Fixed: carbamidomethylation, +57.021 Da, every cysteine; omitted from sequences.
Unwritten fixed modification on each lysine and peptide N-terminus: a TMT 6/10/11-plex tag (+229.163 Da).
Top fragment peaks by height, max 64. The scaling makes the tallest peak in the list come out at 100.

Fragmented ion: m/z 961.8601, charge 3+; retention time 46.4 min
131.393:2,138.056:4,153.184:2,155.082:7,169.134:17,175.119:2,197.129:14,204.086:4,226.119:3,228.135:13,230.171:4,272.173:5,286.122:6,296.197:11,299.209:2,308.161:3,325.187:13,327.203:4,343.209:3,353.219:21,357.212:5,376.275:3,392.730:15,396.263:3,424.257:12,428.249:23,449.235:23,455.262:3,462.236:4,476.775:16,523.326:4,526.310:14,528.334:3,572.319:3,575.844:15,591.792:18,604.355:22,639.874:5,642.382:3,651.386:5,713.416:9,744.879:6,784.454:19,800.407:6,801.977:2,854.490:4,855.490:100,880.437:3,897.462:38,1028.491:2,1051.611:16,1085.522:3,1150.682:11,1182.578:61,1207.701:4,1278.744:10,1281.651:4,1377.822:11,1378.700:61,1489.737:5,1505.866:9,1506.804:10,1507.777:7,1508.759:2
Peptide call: AVQGGAAAPVVGAVQPVPGMPPMTQAPR
Assignment confidence: secure
Could also be: n/a
Modifications: only the fixed ones | Theoretical neutral mass: 2882.5462 Da | Cleavages seen: 19 of 27 | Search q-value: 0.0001 | Taxon: Rattus norvegicus | Order not shown by the fragments: A1-Q3, P9-V10, V14-Q15, G19-M20, P22-M23, T24-Q25
Peak labels:
int(PG): 155.082
int(PV-CO): 169.134
y1+: 175.119
int(PV): 197.129
int(QP): 226.119
int(VQ): 228.135
cleaved tag: 230.171
y2+: 272.173
int(PGM): 286.122
int(PVV): 296.197
int(VQP): 325.187
int(VVGA): 327.203
y3+: 343.209
int(PVVG): 353.219
int(VQPV): 424.257
y8++: 449.235
int(PVVGAV): 523.326
b3+: 528.334
y5+: 572.319
y11++: 591.792
b5+: 642.382
b6+: 713.416
y14-H2O++: 744.879
b7+: 784.454
y7+: 800.407
b8+: 855.490
y8-NH3+: 880.437
y8+: 897.462
b10+: 1051.611
y10+: 1085.522
b11+: 1150.682
y11+: 1182.578
b12+: 1207.701
b13+: 1278.744
y12+: 1281.651
y13+: 1378.700
y14-NH3+: 1489.737
b15+: 1505.866

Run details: The biological material was derived from Rattus norvegicus. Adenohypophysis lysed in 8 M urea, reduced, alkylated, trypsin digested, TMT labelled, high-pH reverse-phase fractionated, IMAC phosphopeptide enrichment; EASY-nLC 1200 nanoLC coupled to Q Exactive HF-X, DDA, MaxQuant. Experimental condition: material: adenohypophysis; multiplexed conditions: negative control and GnRH (gonadorelin) treated. Protein cleavage by trypsin. These are HCD spectra.